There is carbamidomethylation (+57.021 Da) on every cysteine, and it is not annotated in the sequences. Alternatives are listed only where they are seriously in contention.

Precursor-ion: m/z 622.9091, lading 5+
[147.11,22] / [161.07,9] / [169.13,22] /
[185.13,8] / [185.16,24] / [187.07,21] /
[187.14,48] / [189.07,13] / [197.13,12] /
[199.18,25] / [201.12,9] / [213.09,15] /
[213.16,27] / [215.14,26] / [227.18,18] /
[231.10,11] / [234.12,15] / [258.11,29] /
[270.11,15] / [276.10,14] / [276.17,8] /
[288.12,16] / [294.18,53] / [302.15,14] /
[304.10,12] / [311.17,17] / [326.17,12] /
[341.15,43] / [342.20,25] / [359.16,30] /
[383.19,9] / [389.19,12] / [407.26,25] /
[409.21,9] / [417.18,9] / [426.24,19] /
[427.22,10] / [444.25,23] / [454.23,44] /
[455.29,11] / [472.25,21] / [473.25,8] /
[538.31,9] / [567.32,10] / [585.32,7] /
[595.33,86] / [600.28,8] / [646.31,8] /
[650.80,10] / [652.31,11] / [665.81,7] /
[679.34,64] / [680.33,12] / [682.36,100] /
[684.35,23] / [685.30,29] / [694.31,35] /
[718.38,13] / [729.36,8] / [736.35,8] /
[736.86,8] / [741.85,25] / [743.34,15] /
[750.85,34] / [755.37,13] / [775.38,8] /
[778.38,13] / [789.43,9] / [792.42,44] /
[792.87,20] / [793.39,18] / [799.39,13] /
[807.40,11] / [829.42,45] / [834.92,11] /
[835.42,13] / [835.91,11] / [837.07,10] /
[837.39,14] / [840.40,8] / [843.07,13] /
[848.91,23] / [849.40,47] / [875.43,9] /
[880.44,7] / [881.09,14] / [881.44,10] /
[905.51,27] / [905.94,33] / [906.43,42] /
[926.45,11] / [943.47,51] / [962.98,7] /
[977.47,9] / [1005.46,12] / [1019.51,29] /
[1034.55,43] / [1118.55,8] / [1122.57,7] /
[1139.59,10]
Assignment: AGETILGMDLSHGGHLTHGSPVNFSGMLFK
ID confidence: 0.90
PTMs: none
Mass error: -0.7 ppm
Cleavages seen: 13 of 29
Observed mass: 3109.509 Da
Order not fixed by the main ion series: A1-E3, G7-S20, P21-V22
Peak annotations:
  147.11 y1
  294.18 y2
  407.26 y3
  538.31 y4
  595.33 y5
  682.36 y6
  829.42 y7
  943.47 y8
  1139.59 y10
  880.44 y25^3
  258.11 b3
  359.16 b4
  585.32 b6
  276.17 y2-18
  926.45 y8-17
  1122.57 y10-17
  341.15 b4-18
  454.23 b5-18
  567.32 b6-18
  755.37 b8-18
  977.47 b20-18^2
  270.11 internal-GET-18
  276.10 internal-SGM
  288.12 internal-GET
  302.15 internal-LGM
  304.10 internal-GMD
  311.17 internal-PVN
  389.19 internal-SGML
  417.18 internal-LGMD
Probably co-isolated: VLEILGFEQAK/2 at m/z 623.86, with b2 213.16, b3 342.20, b4 455.29, y6 679.34, y7 792.42, y8 905.51, y9 1034.55

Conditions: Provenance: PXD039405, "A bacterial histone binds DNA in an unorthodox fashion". Experimental condition: organism: Bdellovibrio bacteriovorus; material: cells; extract: whole cell extract; method: Q Exactive, HCD, 120 min gradient. enzyme=trypsin. Tandem mass spectra were obtained by HCD.